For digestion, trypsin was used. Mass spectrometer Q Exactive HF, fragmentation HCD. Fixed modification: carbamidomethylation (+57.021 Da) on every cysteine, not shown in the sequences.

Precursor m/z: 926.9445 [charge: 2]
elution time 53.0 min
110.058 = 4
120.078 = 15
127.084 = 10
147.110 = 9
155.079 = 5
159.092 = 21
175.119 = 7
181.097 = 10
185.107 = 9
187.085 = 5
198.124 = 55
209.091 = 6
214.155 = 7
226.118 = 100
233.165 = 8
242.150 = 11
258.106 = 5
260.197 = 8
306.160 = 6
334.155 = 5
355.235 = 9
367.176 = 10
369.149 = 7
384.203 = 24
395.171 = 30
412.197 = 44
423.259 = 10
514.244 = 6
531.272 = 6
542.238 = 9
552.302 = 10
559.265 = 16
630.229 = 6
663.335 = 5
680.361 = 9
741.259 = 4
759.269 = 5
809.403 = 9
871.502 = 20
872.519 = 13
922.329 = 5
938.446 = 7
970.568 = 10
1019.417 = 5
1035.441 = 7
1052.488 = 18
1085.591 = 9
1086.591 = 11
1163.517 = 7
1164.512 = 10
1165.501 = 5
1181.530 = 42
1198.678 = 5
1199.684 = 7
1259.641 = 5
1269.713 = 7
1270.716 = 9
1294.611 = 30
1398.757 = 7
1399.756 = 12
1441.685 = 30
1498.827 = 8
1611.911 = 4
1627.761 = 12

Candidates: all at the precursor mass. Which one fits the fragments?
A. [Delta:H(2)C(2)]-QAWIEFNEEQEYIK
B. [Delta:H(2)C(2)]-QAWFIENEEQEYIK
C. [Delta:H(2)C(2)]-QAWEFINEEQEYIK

B, that is, [Delta:H(2)C(2)]-QAWFIENEEQEYIK. Per candidate, the matched b and y ions number 13 for A, 16 for B and 13 for C.

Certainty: 90%
Peak identities: 147.110 [y1], 260.197 [y2], 423.259 [y3], 552.302 [y4], 680.361 [y5], 809.403 [y6], 938.446 [y7], 1052.488 [y8], 1181.530 [y9], 1294.611 [y10], 1441.685 [y11], 1627.761 [y12], 155.079 [b1], 226.118 [b2], 412.197 [b3], 559.265 [b4], 663.335 [y5-NH3], 1163.517 [y9-H2O], 1164.512 [y9-NH3], 209.091 [b2-NH3], 395.171 [b3-NH3], 542.238 [b4-NH3], 198.124 [a2], 384.203 [a3], 531.272 [a4], 258.106 [internal-EQ], 306.160 [internal-WF-CO], 334.155 [internal-WF], 120.078 [imm F], 159.092 [imm W]